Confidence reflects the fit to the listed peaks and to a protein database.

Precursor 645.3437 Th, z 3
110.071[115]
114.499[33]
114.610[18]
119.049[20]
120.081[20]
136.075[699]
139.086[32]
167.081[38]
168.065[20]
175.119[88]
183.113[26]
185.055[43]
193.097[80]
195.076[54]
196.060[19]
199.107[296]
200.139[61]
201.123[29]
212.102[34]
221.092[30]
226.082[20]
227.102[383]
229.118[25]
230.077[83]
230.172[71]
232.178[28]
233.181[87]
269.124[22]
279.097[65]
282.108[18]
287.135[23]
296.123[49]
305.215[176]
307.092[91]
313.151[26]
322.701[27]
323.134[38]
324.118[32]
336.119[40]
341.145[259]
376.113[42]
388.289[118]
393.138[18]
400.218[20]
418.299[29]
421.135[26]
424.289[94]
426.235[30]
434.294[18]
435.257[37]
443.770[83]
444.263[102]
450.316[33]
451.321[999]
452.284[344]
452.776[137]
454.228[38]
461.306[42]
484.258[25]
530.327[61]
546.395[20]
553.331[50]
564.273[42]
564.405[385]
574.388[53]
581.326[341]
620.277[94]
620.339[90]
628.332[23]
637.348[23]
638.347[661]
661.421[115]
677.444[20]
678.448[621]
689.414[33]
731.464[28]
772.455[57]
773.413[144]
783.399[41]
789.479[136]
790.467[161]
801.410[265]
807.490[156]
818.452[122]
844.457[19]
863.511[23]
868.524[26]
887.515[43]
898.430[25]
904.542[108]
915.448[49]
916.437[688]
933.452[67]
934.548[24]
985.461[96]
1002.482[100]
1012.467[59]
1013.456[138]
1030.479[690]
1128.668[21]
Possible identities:
* (tmtpro)-FEGYDNPENLK(tmtpro): 99%
Modifications: a TMTpro tag on the N-terminus and a TMTpro tag on K11 | Calculated monoisotopic mass: 1933.0078 Da | Mass error: +0.7 ppm | Intensity explained: 79% | Backbone bonds with an ion: 10 of 10 | From protein: Protein FAM83B (FAM83B, Q5T0W9) | Residues: 520-530 | Neutral mass: 1933.009 Da | Residues the ladder does not order: none
Fragment matches: imm. F (120.081) | imm. Y (136.075) | int(GY-CO) (193.097) | int(PE-CO) (199.107) | int(NP) (212.102) | int(GY) (221.092) | int(PE) (227.102) | int(DN) (230.077) | int(YD) (279.097) | intact tag (305.215) | int(NPE-H2O) (323.134) | int(GYD) (336.119) | int(NPE) (341.145) | int(YDN) (393.138) | a1 (424.289) | y1-NH3 (434.294) | y5-H2O^2 (443.770) | y5-NH3^2 (444.263) | y1 (451.321) | b1 (452.284) | y5^2 (452.776) | int(PENL) (454.228) | y2-H2O (546.395) | a2 (553.331) | y2 (564.405) | b2 (581.326) | b3-H2O (620.339) | b3 (638.347) | y3-NH3 (661.421) | y3 (678.448) | a4 (773.413) | b4-H2O (783.399) | y4-H2O (789.479) | y4-NH3 (790.467) | b4 (801.410) | y4 (807.490) | y5-NH3 (887.515) | b5-H2O (898.430) | y5 (904.542) | b5 (916.437) | a6 (1002.482) | b6-H2O (1012.467) | b6-NH3 (1013.456) | b6 (1030.479)

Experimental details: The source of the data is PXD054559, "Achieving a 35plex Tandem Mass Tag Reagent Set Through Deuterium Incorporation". Sample species: Homo sapiens. Sample conditions: material: cells. The digest was prepared with trypsin. The spectra were recorded with HCD fragmentation.